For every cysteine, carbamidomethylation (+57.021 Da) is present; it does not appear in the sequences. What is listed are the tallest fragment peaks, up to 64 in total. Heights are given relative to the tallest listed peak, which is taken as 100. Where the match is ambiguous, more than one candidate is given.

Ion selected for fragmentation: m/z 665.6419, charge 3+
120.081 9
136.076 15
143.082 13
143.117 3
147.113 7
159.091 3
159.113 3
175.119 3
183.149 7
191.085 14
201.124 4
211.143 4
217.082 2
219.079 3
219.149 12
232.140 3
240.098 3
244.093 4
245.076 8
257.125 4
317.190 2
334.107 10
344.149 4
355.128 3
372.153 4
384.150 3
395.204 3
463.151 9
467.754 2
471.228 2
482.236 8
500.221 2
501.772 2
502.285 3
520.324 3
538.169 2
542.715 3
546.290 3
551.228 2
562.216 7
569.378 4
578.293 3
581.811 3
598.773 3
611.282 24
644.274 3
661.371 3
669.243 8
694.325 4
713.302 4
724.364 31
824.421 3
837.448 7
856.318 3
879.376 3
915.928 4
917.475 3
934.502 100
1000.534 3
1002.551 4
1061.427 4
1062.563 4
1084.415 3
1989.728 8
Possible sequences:
#1 SMDEVDQQQPLLESYGR (prob. 0.99)
Calculated mass: 1993.9051 Da
Precursor mass error: -0.6 ppm
Bonds covered: 13 of 16
Source protein: Myotubularin-related protein 9 (LOC113492826, A0A7E5VDH7)
Protein positions: 270-286
Species: Trichoplusia ni
Observed mass: 1993.904 Da
Residues whose order the peaks leave open: S1-M2, D6-Q8
Ions assigned: imm. Y 136.076, y1+ 175.119, int(PL-CO) 183.149, a2+ 191.085, int(PL) 211.143, int(ES) 217.082, b2+ 219.079, y2+ 232.140, int(DQ) 244.093, int(DE) 245.076, int(QQ) 257.125, b3+ 334.107, int(DQQ) 372.153, y3+ 395.204, b4+ 463.151, y8++ 467.754, y4+ 482.236, b5+ 562.216, y5+ 611.282, y6+ 724.364, y7+ 837.448, y8-NH3+ 917.475, y8+ 934.502, b9+ 1061.427, y9+ 1062.563

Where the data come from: The study covers Spodoptera frugiperda and Trichoplusia ni. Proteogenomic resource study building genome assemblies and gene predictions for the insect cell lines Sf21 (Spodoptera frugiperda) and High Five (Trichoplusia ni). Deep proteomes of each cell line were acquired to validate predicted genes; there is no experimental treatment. Experimental condition: strain: High Five; material: cells; extract: tryptic peptides, high pH reversed-phase prefractionated; method: MaxQuant Andromeda peak list, HCD FTMS. The protein sample was treated with trypsin for digestion. Peaks come from MaxQuant's processed lists, in which most multiply charged fragments are given as 1+.